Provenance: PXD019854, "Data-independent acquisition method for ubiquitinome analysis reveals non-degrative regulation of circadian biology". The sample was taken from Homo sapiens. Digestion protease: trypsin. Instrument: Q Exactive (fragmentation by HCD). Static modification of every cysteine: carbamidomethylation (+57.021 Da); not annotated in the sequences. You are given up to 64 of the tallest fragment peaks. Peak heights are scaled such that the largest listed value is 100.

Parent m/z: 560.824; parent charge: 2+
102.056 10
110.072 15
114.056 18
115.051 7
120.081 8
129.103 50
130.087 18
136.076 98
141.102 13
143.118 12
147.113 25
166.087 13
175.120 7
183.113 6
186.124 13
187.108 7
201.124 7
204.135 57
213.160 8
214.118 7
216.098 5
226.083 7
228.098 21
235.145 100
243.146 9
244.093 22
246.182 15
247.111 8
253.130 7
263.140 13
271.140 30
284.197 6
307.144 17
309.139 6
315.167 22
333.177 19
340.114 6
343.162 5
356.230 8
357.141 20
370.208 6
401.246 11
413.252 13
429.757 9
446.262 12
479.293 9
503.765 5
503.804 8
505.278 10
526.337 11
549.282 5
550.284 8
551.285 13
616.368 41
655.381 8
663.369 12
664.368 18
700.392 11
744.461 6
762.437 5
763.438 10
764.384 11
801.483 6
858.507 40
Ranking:
- YVK[GG]GLIEGK (99%)
Mods: a diglycine remnant of ubiquitin on K3
Monoisotopic mass: 1119.6288 Da
Share of listed intensity explained: 56%
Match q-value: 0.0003
From protein: Extended synaptotagmin-1 (ESYT1, Q9BSJ8)
Position in protein: 347-355
Neutral mass: 1119.633 Da
Residues whose order the peaks leave open: G4-L5
Ions assigned:
102.056 10 E immonium
110.072 15 unknown
114.056 18 unknown
115.051 7 unknown
120.081 8 unknown
129.103 50 y1-H2O
130.087 18 y1-NH3
136.076 98 Y immonium
141.102 13 unknown
143.118 12 unknown
147.113 25 y1
166.087 13 unknown
175.120 7 unknown
183.113 6 unknown
186.124 13 y2-H2O
187.108 7 y2-NH3
201.124 7 unknown
204.135 57 y2
213.160 8 unknown
214.118 7 unknown
216.098 5 unknown
226.083 7 unknown
228.098 21 unknown
235.145 100 a2
243.146 9 unknown
244.093 22 unknown
246.182 15 unknown
247.111 8 unknown
253.130 7 unknown
263.140 13 b2
271.140 30 unknown
284.197 6 GLI internal
307.144 17 unknown
309.139 6 unknown
315.167 22 y3-H2O
333.177 19 y3
340.114 6 unknown
343.162 5 unknown
356.230 8 unknown
357.141 20 unknown
370.208 6 unknown
401.246 11 unknown
413.252 13 K[GG]GL internal
429.757 9 y7²⁺
446.262 12 y4
479.293 9 y8²⁺
503.765 5 unknown
503.804 8 unknown
505.278 10 b3
526.337 11 K[GG]GLI internal
549.282 5 unknown
550.284 8 unknown
551.285 13 unknown
616.368 41 y6
655.381 8 unknown
663.369 12 unknown
664.368 18 unknown
700.392 11 unknown
744.461 6 unknown
762.437 5 unknown
763.438 10 unknown
764.384 11 unknown
801.483 6 unknown
858.507 40 y7